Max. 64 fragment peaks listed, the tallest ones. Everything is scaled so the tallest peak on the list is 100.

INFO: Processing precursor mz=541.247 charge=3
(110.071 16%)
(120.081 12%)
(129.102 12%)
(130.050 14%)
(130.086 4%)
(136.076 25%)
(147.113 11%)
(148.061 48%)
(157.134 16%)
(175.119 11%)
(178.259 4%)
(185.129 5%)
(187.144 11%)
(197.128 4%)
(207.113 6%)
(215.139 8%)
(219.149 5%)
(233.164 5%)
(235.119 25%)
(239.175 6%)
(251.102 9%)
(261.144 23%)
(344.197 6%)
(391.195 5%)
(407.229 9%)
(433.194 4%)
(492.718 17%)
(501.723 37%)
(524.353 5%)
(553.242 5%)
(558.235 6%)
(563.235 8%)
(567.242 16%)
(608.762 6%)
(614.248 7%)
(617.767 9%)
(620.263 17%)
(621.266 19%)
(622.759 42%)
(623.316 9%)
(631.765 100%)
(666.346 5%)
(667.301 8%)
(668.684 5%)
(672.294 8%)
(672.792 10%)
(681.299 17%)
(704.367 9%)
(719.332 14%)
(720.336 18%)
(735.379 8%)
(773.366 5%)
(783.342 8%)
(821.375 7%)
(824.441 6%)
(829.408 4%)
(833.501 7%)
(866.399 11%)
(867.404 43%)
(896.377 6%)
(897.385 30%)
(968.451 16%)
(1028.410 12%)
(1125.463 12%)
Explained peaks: 148.061 [y1 +E], 261.144 [y2 +L], 235.119 [b2 +HP], 773.366 [b7], 501.723 [b9++ +ND], 567.242 [b10++ +M], 631.765 [b11++ +E], 681.299 [b12++ +V], 130.050 [y1-H2O], 492.718 [b9-H2O++], 558.235 [b10-H2O++], 622.759 [b11-H2O++], 672.294 [b12-H2O++], 672.792 [b12-NH3++], 110.071 [Imm-H]
Best match: HPSISNHNDMEVLE [99%]
Calculated mass: 1620.7202 Da | Protein's organism: Saccharomyces cerevisiae | Neutral mass: 1620.719 Da | Peptide ends: one end was not made by the enzyme | Order taken from the database: H1-P2, S3-H7, N8-D9

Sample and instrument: The sample derives from Saccharomyces cerevisiae. Purified proteins crosslinked with BS3 (or EDC/NHS), resolved by SDS-PAGE, bands reduced, alkylated, digested with GluC plus trypsin or trypsin only; EASY-Spray 50 cm C18 nanoLC, Orbitrap Fusion Lumos, high/high MS and MS2 in Orbitrap. Proteins were digested with trypsin. Instrument: Orbitrap Fusion Lumos.